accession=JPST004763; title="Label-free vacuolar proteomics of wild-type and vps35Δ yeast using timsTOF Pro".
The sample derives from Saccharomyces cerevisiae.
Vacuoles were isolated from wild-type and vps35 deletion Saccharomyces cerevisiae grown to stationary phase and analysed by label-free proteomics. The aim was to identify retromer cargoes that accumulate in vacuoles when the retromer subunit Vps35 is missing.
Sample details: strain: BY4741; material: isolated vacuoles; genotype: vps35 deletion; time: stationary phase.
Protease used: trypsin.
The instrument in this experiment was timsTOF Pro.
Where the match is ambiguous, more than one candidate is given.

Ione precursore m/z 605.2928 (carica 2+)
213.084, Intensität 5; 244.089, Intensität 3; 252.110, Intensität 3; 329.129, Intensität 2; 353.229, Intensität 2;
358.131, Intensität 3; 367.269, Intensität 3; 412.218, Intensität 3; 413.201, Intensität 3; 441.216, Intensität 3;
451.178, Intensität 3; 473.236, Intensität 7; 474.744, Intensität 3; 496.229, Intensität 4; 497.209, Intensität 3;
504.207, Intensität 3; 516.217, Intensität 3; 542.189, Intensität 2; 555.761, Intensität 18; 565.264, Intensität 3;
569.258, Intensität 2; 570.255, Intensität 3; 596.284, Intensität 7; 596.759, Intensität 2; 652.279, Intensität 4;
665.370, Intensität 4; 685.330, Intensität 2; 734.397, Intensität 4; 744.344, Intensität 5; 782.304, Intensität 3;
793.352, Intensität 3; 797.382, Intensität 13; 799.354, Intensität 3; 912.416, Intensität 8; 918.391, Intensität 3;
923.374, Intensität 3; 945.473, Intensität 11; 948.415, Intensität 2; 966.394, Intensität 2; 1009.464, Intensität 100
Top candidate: VTPDNLEM(ox)FK
Confidence: high, 99%
Competing matches: nothing close
Modified residues: oxidation on M8; Elemental formula: C53H84N12O18S; Monoisotopic mass: 1208.5747 Da; Error: -3.0 ppm; Share of listed intensity explained: 64%; Neutral mass: 1208.571 Da; Residues whose order the peaks leave open: N5-L6, M8-K10
Annotation: 213.084 [int. PD], 413.201 [b4], 441.216 [y3], 496.229 [y8-H2O(2+)], 504.207 [int. NLEM(ox)], 555.761 [y9(2+)], 569.258 [int. PDNLE], 570.255 [y4], 596.284 [precursor-H2O(2+)], 797.382 [y6], 912.416 [y7], 1009.464 [y8]